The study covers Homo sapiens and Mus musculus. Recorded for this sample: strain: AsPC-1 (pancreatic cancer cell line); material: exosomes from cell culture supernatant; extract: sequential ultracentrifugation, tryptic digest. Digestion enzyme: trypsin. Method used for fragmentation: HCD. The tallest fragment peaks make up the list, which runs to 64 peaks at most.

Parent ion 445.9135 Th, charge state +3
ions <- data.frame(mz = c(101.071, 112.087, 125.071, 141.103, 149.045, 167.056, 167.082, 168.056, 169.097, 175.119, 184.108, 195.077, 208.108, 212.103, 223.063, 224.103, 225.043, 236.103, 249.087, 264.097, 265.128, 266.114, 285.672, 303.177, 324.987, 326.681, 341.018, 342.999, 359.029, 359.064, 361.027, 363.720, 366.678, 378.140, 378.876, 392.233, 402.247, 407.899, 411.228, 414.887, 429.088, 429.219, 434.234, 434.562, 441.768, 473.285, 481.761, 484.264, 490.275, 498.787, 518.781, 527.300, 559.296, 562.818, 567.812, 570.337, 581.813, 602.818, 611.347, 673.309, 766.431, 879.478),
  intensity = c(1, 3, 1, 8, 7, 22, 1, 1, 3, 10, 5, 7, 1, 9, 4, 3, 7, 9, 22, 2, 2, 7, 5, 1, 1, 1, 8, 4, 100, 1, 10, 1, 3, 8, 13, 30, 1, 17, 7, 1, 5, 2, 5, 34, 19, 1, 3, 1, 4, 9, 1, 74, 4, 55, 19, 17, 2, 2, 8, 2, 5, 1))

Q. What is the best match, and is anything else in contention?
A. NPAGNVGRPAVQR [0.99]

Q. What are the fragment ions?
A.
527.30 y10++
562.82 y11++
392.23 y7++
441.77 y8++
407.90 y12+++
570.34 y5
175.12 y1
212.10 b2
498.79 y9++
611.35 y12++
141.10 int PA-CO
195.08 b2-NH3
266.11 b3-NH3
285.67 y5++
766.43 y7-NH3
184.11 a2
490.28 y9-NH3++
169.10 int PA
112.09 immonium R-NH3
265.13 b3-H2O
303.18 y2
473.29 y4
363.72 y6++
402.25 y3
101.07 immonium Q